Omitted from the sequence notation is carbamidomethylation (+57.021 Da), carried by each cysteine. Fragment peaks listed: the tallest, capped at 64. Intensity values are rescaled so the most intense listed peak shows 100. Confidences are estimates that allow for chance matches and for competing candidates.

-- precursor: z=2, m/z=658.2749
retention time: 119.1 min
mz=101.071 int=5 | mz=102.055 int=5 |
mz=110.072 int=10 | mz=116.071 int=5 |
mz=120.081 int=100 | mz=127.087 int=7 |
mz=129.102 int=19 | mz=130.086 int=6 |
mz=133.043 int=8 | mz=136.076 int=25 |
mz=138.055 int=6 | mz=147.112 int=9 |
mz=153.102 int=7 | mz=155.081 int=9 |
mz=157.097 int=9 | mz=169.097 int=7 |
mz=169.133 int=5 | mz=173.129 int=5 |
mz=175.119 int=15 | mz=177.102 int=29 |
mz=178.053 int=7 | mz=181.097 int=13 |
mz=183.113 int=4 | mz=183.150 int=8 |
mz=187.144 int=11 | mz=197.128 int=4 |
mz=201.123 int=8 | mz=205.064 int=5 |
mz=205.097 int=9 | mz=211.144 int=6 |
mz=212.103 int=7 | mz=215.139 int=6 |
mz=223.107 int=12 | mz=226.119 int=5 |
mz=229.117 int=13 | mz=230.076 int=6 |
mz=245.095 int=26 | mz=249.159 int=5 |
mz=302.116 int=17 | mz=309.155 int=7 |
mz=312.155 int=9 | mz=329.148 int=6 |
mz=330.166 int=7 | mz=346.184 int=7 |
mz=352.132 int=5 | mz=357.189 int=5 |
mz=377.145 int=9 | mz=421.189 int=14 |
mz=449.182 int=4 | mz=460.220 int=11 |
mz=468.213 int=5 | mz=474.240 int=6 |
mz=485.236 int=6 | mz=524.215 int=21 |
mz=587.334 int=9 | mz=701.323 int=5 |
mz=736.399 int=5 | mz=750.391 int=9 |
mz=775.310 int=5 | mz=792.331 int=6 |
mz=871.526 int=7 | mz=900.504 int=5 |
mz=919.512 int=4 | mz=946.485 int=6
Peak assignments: y2 223.107, y5 524.215, b2 157.097, b5 485.236, b7 792.331, y2-H2O 205.097, y5-CH4SO 460.220, b5-NH3 468.213, b7-NH3 775.310, a2 129.102, internal PM(ox)G 302.116, internal VND 329.148, internal M(ox)GF 352.132, internal NDF 377.145, internal PM(ox)GF 449.182, imm. F 120.081, imm. C(cam) 133.043
Top hit: VGVNDFCPM(ox)GFG
Chance of being right: 40%
Other possibilities: VGVNDFCP(ox)MGFG 20%; something unlisted 40%

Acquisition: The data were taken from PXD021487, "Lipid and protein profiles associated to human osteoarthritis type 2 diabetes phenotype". Taxonomy: Homo sapiens. Recorded for this sample: material: cartilage tissue; clinical group: osteoarthritis; extract: tryptic peptide digest. Protein digestion was performed with trypsin. Instrument and fragmentation method: Q Exactive, HCD.